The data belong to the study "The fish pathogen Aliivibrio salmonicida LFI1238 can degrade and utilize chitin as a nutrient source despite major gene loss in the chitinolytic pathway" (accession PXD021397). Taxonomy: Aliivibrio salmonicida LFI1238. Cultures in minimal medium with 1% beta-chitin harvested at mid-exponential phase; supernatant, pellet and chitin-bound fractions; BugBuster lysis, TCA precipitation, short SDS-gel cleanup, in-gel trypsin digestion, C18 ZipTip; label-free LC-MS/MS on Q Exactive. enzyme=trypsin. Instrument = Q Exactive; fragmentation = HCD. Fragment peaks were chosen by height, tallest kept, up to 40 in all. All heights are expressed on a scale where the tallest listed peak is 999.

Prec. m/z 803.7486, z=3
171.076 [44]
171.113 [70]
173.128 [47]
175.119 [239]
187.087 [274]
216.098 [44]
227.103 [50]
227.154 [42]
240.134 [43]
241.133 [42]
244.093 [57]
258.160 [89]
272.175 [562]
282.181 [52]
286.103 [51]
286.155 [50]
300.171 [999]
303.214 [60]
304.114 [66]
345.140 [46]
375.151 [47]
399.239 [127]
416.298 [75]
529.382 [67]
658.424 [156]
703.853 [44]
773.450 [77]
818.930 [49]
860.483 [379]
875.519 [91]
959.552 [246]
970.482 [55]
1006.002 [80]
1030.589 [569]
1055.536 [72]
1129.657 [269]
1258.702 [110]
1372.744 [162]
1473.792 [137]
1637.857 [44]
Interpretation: LWVASTDYTNEVAVSDEILKR [0.99]
PTMs: none
Calculated mass: 2408.2224 Da
Mass error: +0.7 ppm
Bonds covered: 17 of 20
From protein: Isoleucine--tRNA ligase (ileS, B6EMY6)
Organism: Aliivibrio salmonicida
Neutral mass: 2408.224 Da
Order not shown by the fragments: L1-W2, S5-D7
Interpreted peaks: b2 (300.171); y9 (1030.589); a2 (272.175); y7 (860.483); y10 (1129.657); y8 (959.552); y1 (175.119); y12 (1372.744); y5 (658.424); y13 (1473.792); b3 (399.239); y11 (1258.702); internal WV-CO (258.160); y18 2+ (1006.002); y6 (773.450); y3 (416.298); y19 2+ (1055.536); internal VA (171.113); y4 (529.382); internal STD (304.114); y2 (303.214); internal NE (244.093); y17 2+ (970.482); internal STD-H2O (286.103); internal WV (286.155); y14 2+ (818.930); internal ASTD (375.151); internal TNE (345.140); internal TN (216.098)